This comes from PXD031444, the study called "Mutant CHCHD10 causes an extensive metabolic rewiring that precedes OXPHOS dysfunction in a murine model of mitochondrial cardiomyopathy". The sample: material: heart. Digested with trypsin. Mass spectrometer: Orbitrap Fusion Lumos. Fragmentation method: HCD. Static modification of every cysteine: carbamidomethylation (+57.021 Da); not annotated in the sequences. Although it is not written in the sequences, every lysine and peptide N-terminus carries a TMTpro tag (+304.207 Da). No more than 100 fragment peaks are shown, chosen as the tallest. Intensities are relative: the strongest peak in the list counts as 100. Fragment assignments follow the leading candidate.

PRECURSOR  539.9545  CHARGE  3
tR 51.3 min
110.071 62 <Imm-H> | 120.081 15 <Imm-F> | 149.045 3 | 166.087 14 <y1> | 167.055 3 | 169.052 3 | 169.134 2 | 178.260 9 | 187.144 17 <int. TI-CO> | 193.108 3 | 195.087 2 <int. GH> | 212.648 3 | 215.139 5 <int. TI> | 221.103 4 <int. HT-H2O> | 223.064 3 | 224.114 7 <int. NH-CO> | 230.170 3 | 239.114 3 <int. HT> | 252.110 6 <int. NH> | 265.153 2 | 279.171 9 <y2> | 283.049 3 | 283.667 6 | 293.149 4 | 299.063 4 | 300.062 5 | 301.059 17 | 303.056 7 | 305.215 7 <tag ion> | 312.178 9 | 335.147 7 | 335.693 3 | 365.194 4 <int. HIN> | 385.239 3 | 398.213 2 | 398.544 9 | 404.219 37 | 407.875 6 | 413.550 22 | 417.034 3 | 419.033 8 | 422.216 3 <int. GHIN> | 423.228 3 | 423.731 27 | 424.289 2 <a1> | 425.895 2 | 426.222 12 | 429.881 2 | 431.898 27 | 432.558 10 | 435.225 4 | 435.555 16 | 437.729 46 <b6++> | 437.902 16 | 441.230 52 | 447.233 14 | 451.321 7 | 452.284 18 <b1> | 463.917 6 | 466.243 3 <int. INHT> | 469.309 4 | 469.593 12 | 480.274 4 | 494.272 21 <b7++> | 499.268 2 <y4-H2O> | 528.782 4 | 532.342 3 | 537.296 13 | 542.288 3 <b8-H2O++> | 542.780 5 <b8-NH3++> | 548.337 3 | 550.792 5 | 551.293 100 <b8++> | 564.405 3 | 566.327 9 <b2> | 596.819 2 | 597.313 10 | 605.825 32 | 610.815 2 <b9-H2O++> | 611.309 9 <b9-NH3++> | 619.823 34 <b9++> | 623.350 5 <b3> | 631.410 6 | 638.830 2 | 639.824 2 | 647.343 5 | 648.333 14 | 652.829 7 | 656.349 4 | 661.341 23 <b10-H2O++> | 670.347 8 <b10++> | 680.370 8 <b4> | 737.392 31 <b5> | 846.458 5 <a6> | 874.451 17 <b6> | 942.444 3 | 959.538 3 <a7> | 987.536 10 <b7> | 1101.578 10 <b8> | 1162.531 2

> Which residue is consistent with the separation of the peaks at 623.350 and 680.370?
The difference is 57.020, which corresponds to glycine (G), residue mass 57.021.

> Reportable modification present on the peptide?
No.

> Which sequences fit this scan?
FNGGGHINHTIF
How sure: 99%

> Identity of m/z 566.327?
The ion observed at m/z 566.327 is b2. It represents the first 2 residues (FN), charge 1+.

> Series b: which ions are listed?
b1, b2, b3, b4, b5, b6, b7, b8, b9 and b10.